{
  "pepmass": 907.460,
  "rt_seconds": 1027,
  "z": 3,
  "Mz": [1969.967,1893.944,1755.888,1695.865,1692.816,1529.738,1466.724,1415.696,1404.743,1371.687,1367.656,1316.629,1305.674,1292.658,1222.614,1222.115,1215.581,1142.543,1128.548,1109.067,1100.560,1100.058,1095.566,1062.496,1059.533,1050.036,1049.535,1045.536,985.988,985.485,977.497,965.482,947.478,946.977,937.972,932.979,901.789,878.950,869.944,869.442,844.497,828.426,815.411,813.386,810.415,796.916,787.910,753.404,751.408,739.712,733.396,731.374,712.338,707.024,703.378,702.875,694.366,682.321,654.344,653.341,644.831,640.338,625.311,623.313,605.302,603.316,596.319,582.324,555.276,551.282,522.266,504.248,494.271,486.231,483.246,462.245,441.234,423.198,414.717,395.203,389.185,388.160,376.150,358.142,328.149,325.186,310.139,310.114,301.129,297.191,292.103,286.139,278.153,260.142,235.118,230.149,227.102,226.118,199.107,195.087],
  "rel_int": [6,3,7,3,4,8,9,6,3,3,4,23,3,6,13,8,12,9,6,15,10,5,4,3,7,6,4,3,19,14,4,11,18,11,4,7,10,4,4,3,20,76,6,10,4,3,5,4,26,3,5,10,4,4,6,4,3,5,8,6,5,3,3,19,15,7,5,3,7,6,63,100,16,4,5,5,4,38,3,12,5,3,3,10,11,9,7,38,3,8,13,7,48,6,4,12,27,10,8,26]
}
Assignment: HGDLVTKPETLNVTSYHPGAVPEMK
Reliability: 0.99
Other possibilities: none
Mods: none | Elemental formula: C120H190N32O38S | Monoisotopic mass: 2719.3640 Da | Bond coverage: 18 of 24 | Precursor neutral mass: 2719.358 Da
Fragment annotation:
* 278.153 = y(2)
* 504.248 = y(4)
* 603.316 = y(5)
* 731.374 = y(7)
* 828.426 = y(8)
* 414.717 = y(8)(2+)
* 965.482 = y(9)
* 483.246 = y(9)(2+)
* 1128.548 = y(10)
* 1215.581 = y(11)
* 1316.629 = y(12)
* 1415.696 = y(13)
* 1529.738 = y(14)
* 1969.967 = y(18)
* 985.485 = y(18)(2+)
* 1049.535 = y(19)(2+)
* 1100.058 = y(20)(2+)
* 195.087 = b(2)
* 310.114 = b(3)
* 423.198 = b(4)
* 522.266 = b(5)
* 623.313 = b(6)
* 751.408 = b(7)
* 977.497 = b(9)
* 596.319 = b(11)(2+)
* 1305.674 = b(12)
* 653.341 = b(12)(2+)
* 1404.743 = b(13)
* 702.875 = b(13)(2+)
* 753.404 = b(14)(2+)
* 796.916 = b(15)(2+)
* 1755.888 = b(16)
* 946.977 = b(17)(2+)
* 1059.533 = b(20)(2+)
* 1109.067 = b(21)(2+)
* 1222.115 = b(23)(2+)
* 260.142 = y(2)-H2O
* 389.185 = y(3)-H2O
* 810.415 = y(8)-H2O
* 947.478 = y(9)-H2O
* 292.103 = b(3)-H2O
* 605.302 = b(6)-H2O
* 733.396 = b(7)-H2O
* 644.831 = b(12)-NH3(2+)
* 694.366 = b(13)-NH3(2+)
* 787.910 = b(15)-H2O(2+)
* 869.442 = b(16)-H2O(2+)
* 937.972 = b(17)-H2O(2+)
* 1100.560 = b(21)-NH3(2+)
* 395.203 = a(4)
* 494.271 = a(5)
* 901.789 = p-NH3(3+)
* 199.107 = internal-PE-CO
* 226.118 = internal-PGA
* 227.102 = internal-PE
* 230.149 = internal-TK
* 235.118 = internal-HP
* 286.139 = internal-GDL
* 301.129 = internal-YH
* 310.139 = internal-PET-H2O
* 325.186 = internal-PGAV
* 328.149 = internal-PET
* 358.142 = internal-PEM
* 388.160 = internal-SYH
* 441.234 = internal-PETL
* 551.282 = internal-PGAVPE
* 555.276 = internal-PETLN
* 654.344 = internal-PETLNV
* 703.378 = b(13)(2+) isotope
* 869.944 = b(16)-H2O(2+) isotope
* 985.988 = y(18)(2+) isotope
* 1050.036 = y(19)(2+) isotope
* 1222.614 = b(23)(2+) isotope

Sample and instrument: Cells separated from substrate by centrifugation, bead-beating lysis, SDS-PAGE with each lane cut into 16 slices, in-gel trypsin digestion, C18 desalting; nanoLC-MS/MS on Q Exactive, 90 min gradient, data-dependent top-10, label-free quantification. Digest: trypsin. Fragmentation by HCD; spectra measured on Q Exactive.